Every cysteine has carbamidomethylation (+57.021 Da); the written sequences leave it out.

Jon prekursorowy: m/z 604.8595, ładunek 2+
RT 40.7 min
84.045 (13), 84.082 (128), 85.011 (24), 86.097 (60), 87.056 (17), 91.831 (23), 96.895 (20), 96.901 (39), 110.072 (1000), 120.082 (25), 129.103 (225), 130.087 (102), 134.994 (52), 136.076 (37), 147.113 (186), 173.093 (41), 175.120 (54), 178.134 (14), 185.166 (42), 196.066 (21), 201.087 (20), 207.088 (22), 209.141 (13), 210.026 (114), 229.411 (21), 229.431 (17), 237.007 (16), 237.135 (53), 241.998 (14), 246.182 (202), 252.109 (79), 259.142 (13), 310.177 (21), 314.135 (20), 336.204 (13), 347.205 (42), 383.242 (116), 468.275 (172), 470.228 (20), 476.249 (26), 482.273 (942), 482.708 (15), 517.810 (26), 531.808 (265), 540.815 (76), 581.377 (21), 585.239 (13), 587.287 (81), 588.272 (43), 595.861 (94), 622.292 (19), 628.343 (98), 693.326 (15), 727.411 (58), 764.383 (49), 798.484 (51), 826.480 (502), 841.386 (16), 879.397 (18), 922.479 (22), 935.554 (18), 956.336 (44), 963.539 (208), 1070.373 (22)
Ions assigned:
84.08  imm. K-NH3
86.10  imm. L/I
110.07  imm. H
129.10  y1-H2O
130.09  y1-NH3
147.11  y1
185.17  a2
209.14  internal-VH-CO
237.14  internal-VH
246.18  y2
336.20  internal-VVH
383.24  y3
482.27  b9²⁺
531.81  b10²⁺
581.38  y5
595.86  precursor-H2O²⁺
628.34  b6
727.41  b7
798.48  a8
826.48  b8
963.54  b9
Proposed sequence: VLSRGDVVHVK (very likely, 95%)
Mods: none | Formula: C53H93N17O15 | Error: +0.6 ppm | Cleavages seen: 5 of 10 | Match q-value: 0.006 | Source protein: Inorganic pyrophosphatase 2, mitochondrial (Ppa2, Q91VM9) | Location: 172-182 | Organism: Mus musculus

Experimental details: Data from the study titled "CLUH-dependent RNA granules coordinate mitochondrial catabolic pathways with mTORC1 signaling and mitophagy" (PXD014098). Sample origin: Mus musculus. Proteins extracted in 4% SDS, acetone precipitated, reduced/alkylated, LysC/trypsin digested, SDB-RPS StageTip desalted; Easy nLC 1000 with 50 cm C18 column, 240 min gradient, Q Exactive Plus DDA top10 HCD; MaxQuant LFQ. Sample details: material: primary hepatocytes; genotype: liver-specific Cluh knockout. The protein sample was treated with trypsin for digestion. These are HCD spectra.